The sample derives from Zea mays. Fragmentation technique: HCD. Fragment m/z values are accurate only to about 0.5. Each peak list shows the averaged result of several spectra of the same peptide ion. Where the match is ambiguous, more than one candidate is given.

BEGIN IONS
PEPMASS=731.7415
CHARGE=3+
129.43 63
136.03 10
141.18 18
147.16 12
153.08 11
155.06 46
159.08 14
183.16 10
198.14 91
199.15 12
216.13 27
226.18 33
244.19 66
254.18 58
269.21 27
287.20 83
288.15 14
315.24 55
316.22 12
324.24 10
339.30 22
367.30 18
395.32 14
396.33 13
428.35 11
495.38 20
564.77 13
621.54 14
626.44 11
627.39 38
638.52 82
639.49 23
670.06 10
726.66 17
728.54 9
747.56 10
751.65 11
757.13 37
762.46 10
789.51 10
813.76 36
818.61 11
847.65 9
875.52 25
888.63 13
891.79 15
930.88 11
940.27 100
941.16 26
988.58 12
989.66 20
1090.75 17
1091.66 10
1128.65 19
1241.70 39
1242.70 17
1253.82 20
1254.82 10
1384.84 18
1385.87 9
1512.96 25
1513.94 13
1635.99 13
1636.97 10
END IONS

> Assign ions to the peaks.
imm. Y 136.03
b2-H2O 141.18
y1 147.16
b2 159.08
b3-H2O 198.14
b3 216.13
y2-H2O 226.18
y2 244.19
a4 287.20
y3 or b4 315.24
y4 428.35
y9^2 495.38
y11^2 or y18^3 627.39
y6 638.52
y6 13C 639.49
y13^2 728.54
y7 751.65
y14^2 757.13
y15^2 813.76
y8 888.63
y17^2 891.79
y18^2 or b19^2 940.27
y9 989.66
y10 1090.75
y10 13C 1091.66
y11 1253.82
y11 13C 1254.82
y12 1384.84
y12 13C 1385.87
y14 1512.96
y14 13C 1513.94

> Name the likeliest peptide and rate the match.
ASGVPGVIGAMYTTHIPIIAPK (0.99)

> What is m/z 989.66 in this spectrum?
At m/z 989.66 the ion is y9, which denotes the last 9 residues (THIPIIAPK), charge 1+.

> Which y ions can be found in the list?
y1, y2, y4, y6, y7, y8, y9, y10, y11, y12, y13, y14, y15 and y17.

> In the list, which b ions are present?
b2 and b3.